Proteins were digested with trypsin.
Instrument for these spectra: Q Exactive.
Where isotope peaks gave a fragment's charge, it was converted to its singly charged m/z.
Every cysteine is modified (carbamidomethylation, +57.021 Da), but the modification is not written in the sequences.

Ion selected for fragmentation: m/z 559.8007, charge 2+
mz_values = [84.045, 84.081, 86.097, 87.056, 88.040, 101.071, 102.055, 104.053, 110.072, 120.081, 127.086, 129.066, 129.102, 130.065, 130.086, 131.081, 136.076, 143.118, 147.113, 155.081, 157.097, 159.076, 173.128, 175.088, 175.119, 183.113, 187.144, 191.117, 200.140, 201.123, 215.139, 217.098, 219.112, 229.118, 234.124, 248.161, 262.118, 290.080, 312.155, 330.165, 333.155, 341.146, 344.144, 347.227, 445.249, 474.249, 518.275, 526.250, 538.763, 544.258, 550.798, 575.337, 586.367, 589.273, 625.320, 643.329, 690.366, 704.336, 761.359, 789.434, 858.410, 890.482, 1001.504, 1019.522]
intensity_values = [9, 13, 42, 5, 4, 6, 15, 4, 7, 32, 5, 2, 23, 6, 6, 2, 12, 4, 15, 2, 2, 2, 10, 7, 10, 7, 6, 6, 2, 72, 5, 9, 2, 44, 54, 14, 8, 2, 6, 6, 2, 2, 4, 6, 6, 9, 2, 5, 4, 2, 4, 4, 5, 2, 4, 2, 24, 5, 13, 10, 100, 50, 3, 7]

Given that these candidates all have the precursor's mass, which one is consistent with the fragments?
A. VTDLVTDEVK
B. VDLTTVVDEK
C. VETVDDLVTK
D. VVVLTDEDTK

The answer is VETVDDLVTK, option C. Matched b and y fragment ions: 4 for A, 3 for B, 11 for C and 3 for D.

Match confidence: 0.99
Peak assignments: 84.045 is Imm-E-H2O, 84.081 is Imm-K-NH3, 86.097 is Imm-L/I, 88.040 is Imm-D, 102.055 is Imm-E, 129.102 is y1-H2O, 130.086 is y1-NH3, 147.113 is y1, 201.123 is a2, 229.118 is b2, 248.161 is y2, 312.155 is b3-H2O, 330.165 is b3, 344.144 is DDL internal, 347.227 is y3, 526.250 is b5-H2O, 544.258 is b5, 550.798 is parent-H2O^2+, 575.337 is y5, 690.366 is y6, 789.434 is y7, 890.482 is y8, 1001.504 is y9-H2O, 1019.522 is y9